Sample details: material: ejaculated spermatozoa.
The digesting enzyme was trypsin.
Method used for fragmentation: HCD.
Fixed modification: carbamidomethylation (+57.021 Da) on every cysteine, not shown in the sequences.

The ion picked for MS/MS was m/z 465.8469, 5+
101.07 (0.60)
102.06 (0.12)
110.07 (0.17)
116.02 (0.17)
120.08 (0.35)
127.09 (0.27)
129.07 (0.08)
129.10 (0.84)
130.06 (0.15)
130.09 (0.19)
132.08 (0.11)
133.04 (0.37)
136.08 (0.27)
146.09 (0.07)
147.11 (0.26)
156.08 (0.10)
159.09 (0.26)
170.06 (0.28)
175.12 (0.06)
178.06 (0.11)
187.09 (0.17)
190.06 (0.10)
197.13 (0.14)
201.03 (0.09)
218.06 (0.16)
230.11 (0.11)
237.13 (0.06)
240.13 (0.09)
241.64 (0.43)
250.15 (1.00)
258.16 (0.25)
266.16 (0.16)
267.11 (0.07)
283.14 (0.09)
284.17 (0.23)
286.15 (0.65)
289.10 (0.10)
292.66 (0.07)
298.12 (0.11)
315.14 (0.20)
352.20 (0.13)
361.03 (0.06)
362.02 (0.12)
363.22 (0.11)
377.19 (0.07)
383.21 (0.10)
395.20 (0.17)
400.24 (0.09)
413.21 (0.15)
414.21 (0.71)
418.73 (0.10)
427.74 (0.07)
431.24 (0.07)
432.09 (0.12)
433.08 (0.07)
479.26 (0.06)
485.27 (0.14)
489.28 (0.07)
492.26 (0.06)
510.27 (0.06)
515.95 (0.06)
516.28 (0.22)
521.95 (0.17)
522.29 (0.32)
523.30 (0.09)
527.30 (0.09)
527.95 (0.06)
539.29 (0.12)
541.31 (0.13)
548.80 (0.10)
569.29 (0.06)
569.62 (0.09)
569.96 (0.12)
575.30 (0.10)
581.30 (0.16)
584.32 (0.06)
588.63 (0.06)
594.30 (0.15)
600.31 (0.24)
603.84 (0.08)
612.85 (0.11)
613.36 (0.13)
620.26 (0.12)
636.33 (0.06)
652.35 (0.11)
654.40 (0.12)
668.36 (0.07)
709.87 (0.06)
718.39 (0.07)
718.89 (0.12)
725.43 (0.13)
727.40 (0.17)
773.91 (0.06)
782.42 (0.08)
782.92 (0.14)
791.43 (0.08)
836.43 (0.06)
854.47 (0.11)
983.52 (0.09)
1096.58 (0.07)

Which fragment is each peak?
y(1)-H2O 129.10 | b(3) 414.21 | b(2) 286.15 | immonium Q 101.07 | immonium C(cam) 133.04 | immonium W 159.09 | y(1) 147.11 | a(2) 258.16 | y(15)^3 600.31 | y(2) 284.17 | y(1)-NH3 130.09 | immonium H 110.07 | y(3)-H2O 395.20 | y(12)^2 727.40 | y(14)^3 581.30 | y(2)-H2O 266.16 | y(3) 413.21 | y(13)-NH3^2 782.92 | y(12)^3 485.27 | y(4) 541.31 | y(6) 725.43 | y(10)^2+i 613.36 | immonium E 102.06 | y(5) 654.40 | y(12)-NH3^2 718.89 | y(10)^2 612.85 | y(6)^2 363.22 | y(7) 854.47 | y(9)^2 548.80 | y(7)-H2O^2 418.73 | y(4)-H2O 523.30 | y(8) 983.52 | b(4) 527.30 | y(13)^2 791.43 | y(10)-H2O^2 603.84 | y(7)^2 427.74 | y(11)-NH3^2 668.36 | y(13)^3 527.95 | b(5) 584.32 | b(4)-NH3 510.27 | y(8)^2 492.26

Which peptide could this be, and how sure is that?
VWQIGCQTQKLEEALKEHK
Estimated confidence: 99%

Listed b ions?
b2, b3, b4 and b5.

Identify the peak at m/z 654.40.
The peak at m/z 654.40 belongs to y(5), i.e. the last 5 residues (LKEHK), charge 1+.

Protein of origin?
Cilia- and flagella-associated protein 52 (CFAP52, Q8N1V2), residues 443 to 461.